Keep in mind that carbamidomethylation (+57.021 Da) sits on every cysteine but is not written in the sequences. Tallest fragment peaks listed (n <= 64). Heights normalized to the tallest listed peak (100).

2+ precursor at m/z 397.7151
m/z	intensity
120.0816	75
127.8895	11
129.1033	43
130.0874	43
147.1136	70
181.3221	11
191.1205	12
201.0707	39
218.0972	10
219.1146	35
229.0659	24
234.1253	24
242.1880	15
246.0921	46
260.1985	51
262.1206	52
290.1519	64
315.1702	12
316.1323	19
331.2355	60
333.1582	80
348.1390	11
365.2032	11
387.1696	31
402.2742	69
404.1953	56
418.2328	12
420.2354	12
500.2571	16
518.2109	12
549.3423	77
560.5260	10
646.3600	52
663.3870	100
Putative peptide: MNFAALK
Conf.: very strong, 99%
Mods: none; Calculated monoisotopic mass: 793.4156 Da; Precursor error: +0.0 ppm; Matched intensity: 85%; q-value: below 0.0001; Organism: Trichoplusia ni; Precursor neutral mass: 793.416 Da; Order not shown by the fragments: none
Fragment ions:
* 147.1136 = y1 +K
* 260.1985 = y2 +L
* 331.2355 = y3 +A
* 402.2742 = y4 +A
* 549.3423 = y5 +F
* 663.3870 = y6 +N
* 246.0921 = b2 +MN
* 129.1033 = y1-H2O
* 130.0874 = y1-NH3
* 242.1880 = y2-H2O
* 646.3600 = y6-NH3
* 229.0659 = b2-NH3
* 518.2109 = b5-NH3
* 218.0972 = a2
* 191.1205 = FA-CO internal
* 219.1146 = FA internal
* 234.1253 = NF-CO internal
* 262.1206 = NF internal
* 290.1519 = FAA internal
* 333.1582 = NFA internal
* 404.1953 = NFAA internal
* 120.0816 = immonium F

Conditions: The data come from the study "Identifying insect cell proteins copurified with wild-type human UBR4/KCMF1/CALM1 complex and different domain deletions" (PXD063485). The sample was prepared from Trichoplusia ni. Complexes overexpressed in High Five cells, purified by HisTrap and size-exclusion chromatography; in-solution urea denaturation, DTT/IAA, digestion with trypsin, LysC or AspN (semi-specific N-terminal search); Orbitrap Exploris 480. The sample: strain: High Five cells; material: purified recombinant human UBR4/KCMF1/CALM1 complex with copurified insect proteins; extract: HisTrap affinity and size-exclusion purification. Protein cleavage by trypsin. Instrument: Orbitrap Exploris 480 (fragmentation by HCD).